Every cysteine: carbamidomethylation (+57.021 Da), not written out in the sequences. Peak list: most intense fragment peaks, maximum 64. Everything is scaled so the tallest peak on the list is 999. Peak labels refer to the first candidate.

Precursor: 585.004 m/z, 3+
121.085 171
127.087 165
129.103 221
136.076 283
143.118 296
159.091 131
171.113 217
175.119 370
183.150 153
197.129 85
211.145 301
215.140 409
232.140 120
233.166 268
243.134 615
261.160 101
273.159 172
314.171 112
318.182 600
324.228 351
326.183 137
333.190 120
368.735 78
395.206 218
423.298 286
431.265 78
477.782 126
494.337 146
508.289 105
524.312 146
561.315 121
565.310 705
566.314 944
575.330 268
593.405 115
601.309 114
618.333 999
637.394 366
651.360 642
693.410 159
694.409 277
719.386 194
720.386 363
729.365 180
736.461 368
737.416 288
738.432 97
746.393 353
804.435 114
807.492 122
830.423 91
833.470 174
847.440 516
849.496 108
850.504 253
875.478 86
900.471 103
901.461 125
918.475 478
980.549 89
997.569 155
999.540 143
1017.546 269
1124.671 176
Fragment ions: 175.119 [y1 +R], 333.190 [y3 +SA], 561.315 [y5 +GK[+43.0058]], 618.333 [y6 +G], 746.393 [y7 +Q], 847.440 [y8 +T], 918.475 [y9 +A], 1017.546 [y10 +V], 243.134 [b2 +LE], 314.171 [b3 +A], 524.312 [b5 +PL], 637.394 [b6 +I], 736.461 [b7 +V], 601.309 [y6-NH3], 729.365 [y7-NH3], 900.471 [y9-H2O], 999.540 [y10-H2O], 215.140 [a2], 324.228 [int PLI], 423.298 [int PLIV], 593.405 [int PLIVVA]
Candidate: LEAPLIVVATQGGK[+43.0058]SAR [0.90]
Monoisotopic mass: 1751.9894 Da
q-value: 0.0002
Observed mass: 1751.990 Da

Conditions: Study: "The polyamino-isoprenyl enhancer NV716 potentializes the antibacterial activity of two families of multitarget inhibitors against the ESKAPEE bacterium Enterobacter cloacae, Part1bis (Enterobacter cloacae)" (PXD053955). The sample was sourced from Enterobacter cloacae. Conditions of this sample: strain: ATCC 23355; material: cell lysate; extract: streptavidin enrichment of click-labelled proteins. enzyme=trypsin. Spectra were acquired on Q Exactive Plus. Note that fragments of known charge are reported as if singly charged.